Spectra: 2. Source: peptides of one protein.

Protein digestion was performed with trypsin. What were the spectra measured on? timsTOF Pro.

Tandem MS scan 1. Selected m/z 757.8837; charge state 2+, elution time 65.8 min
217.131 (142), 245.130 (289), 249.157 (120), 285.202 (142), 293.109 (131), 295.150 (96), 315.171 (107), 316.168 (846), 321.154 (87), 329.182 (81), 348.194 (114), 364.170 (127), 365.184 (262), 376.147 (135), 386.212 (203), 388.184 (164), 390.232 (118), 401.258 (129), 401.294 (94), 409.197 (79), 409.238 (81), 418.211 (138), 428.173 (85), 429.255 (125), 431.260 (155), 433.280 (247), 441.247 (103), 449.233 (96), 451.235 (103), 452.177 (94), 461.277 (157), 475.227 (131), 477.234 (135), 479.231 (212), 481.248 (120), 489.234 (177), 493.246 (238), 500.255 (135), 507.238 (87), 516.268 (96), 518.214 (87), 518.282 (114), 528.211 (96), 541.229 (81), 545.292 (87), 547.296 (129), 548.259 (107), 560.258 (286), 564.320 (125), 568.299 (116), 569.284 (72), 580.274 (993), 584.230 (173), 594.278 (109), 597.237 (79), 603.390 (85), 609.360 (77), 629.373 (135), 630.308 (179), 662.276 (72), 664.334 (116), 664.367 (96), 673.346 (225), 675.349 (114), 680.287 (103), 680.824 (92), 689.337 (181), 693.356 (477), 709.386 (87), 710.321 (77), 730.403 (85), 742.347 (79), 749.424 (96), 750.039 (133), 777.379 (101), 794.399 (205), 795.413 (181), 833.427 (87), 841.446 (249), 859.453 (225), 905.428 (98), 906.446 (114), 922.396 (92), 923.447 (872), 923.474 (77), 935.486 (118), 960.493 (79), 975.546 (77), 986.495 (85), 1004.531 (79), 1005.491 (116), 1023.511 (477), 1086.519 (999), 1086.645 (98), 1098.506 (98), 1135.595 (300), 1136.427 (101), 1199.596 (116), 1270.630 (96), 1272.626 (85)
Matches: {"LMALYETISQAM(+15.99)K": 0.99}
Peak labels:
ion	m/z
y9	1086.519
y5	580.274
y8	923.447
b3	316.168
y6	693.356
y10-CH4SO	1135.595
b2	245.130
y3	365.184
y4	493.246
y8-CH4SO	859.453
int. MALY	479.231
y7	794.399
int. ALYE	477.234
a4	401.258
b4	429.255
b8	935.486
y10	1199.596
y6-H2O	675.349
y7-NH3	777.379
y8-H2O	905.428
y11	1270.630
y7-CH4SO	730.403
int. ISQ	329.182

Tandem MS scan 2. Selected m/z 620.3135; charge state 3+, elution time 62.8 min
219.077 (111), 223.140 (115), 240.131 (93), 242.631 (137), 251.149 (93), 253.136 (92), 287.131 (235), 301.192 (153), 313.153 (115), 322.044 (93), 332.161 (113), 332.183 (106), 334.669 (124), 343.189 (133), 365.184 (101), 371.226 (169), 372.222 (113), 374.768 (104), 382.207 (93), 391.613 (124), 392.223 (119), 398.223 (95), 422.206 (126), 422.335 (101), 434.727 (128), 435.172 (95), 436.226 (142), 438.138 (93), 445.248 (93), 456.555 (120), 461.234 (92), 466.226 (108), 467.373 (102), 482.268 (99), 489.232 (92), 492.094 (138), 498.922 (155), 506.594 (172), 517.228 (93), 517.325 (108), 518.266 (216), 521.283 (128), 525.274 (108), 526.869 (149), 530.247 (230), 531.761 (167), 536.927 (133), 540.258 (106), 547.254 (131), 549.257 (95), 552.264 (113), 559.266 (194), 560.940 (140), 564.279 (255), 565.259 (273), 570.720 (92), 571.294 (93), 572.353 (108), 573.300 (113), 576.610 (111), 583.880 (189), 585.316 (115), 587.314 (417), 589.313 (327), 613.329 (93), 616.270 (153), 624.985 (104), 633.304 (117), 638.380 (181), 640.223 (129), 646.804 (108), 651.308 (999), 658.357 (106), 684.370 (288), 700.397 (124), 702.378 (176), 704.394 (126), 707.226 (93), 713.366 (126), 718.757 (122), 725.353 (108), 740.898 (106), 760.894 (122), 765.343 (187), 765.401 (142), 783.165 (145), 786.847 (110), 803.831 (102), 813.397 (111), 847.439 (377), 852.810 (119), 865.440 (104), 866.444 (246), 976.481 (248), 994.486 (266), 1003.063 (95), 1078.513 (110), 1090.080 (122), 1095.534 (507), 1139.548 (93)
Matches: {"EKLM(+15.99)ALYETISQAM(+15.99)KA": 0.99}
Peak labels:
ion	m/z
y6	651.308
b9	1095.534
y6-CH4SO	587.314
b7-H2O	847.439
b6-H2O	684.370
b8	994.486
y5	564.279
b8-H2O	976.481
int. SQA	287.131
b4	518.266
b6-CH4SO	638.380
b6	702.378
b3	371.226
y4	436.226
y5-NH3	547.254
y7-CH4SO	700.397
y6-H2O	633.304
int. LM(+15.99)A	332.161
y4-CH4SO	372.222
b9-NH3	1078.513
b7	865.440
y3	365.184
b2-H2O	240.131
int. LM(+15.99)AL	445.248
b5-H2O	571.294
y10-H2O	1139.548
b8-NH3++	489.232

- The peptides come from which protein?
  Apolipoprotein A-I-2 (O57524, Oncorhynchus mykiss).

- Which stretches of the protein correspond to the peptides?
  EKLMALYETISQAMKA (247-262), LMALYETISQAMK (249-261).

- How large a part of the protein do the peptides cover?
  16 of 262 residues; coverage 6%.